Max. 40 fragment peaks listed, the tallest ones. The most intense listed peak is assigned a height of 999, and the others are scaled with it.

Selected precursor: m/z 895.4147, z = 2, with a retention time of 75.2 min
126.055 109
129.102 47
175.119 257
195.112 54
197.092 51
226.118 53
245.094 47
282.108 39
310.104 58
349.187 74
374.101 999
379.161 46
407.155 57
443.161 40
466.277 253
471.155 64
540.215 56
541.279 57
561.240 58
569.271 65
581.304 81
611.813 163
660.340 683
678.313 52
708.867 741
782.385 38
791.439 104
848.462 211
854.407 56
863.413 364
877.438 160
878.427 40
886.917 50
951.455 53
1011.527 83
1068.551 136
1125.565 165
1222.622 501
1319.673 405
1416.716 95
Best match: (pyro)-QDM(ox)PPPGGYGPIDYKR 0.99
Modifications: cyclisation to pyroglutamate on the N-terminus and oxidation on M3
Formula: C80H116N20O25S
Monoisotopic mass: 1788.8141 Da
Intensity explained: 86%
Backbone bonds with an ion: 12 of 15
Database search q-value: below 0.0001
Protein: NADH dehydrogenase [ubiquinone] 1 alpha subcomplex subunit 13 (Ndufa13, Q9ERS2)
Species: Mus musculus
Measured neutral mass: 1788.815 Da
Stretches of unproven order: Q1-D2, P11-I12, Y14-K15
Fragment assignments: y1 +R (175.119) | y3 +YK (466.277) | y4 +D (581.304) | y6 +PI (791.439) | y7 +G (848.462) | y8 +Y (1011.527) | y9 +G (1068.551) | y10 +G (1125.565) | y11 +P (1222.622) | y11²⁺ (611.813) | y12 +P (1319.673) | y12²⁺ (660.340) | y13 +P (1416.716) | y13²⁺ (708.867) | y14²⁺ +M(ox) (782.385) | b3 +(pyro)-QDM(ox) (374.101) | b4 +P (471.155) | b3-CH4SO (310.104) | b4-CH4SO (407.155) | a4 (443.161) | prec-CH4SO²⁺ (863.413) | int. PP (195.112) | int. M(ox)P (245.094) | int. PPPG (349.187) | int. PPPGGY (569.271)

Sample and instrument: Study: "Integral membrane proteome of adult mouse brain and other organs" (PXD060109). organism=Mus musculus. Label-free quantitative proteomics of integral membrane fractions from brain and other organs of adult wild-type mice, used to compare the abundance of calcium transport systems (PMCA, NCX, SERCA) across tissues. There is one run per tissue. Conditions of this sample: genotype: wild type; material: skeletal muscle; extract: integral membrane fraction (carbonate-extracted); time: adult. Proteolysis was carried out with trypsin.